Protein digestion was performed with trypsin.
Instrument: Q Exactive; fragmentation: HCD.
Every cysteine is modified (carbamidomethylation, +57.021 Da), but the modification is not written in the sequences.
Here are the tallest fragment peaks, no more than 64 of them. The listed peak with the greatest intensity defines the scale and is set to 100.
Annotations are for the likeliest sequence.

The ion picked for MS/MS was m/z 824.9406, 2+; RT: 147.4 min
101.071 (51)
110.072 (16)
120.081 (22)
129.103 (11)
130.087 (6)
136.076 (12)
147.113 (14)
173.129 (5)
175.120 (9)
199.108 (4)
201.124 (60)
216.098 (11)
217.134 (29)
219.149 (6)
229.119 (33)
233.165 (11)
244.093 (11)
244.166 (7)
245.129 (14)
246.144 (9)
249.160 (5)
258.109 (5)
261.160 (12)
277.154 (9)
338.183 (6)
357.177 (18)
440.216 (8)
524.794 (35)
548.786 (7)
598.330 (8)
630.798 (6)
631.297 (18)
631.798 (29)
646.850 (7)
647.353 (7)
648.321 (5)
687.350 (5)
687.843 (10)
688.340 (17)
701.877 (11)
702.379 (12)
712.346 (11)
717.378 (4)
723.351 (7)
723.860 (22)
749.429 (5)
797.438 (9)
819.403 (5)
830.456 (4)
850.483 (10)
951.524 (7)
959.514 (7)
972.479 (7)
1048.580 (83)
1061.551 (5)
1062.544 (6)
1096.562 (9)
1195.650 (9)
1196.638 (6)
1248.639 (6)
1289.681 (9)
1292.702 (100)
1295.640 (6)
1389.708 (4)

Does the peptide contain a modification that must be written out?
None.

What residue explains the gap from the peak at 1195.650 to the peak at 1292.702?
Delta = 97.052; match: proline (P) (residue mass 97.053).

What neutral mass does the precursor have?
1647.867 Da. Working: subtract the proton mass 1.00728 from the m/z, then multiply by 2.

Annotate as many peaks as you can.
- y(11), 1292.702
- y(9), 1048.580
- a(2), 201.124
- imm. Q, 101.071
- y(9)^2, 524.794
- b(2), 229.119
- PF-CO internal, 217.134
- imm. F, 120.081
- b(3), 357.177
- PF internal, 245.129
- imm. Y, 136.076
- y(12)-H2O^2 iso1, 702.379
- y(12)-H2O^2, 701.877
- y(7), 850.483
- y(10), 1195.650
- y(1), 175.120
- y(10)^2, 598.330
- y(11)^2 iso1, 647.353
- y(8), 951.524
- y(11)^2, 646.850
- y(2), 338.183
- y(6), 749.429
- PT internal, 199.108

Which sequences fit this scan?
DLQPFPTTQALVYR, 0.99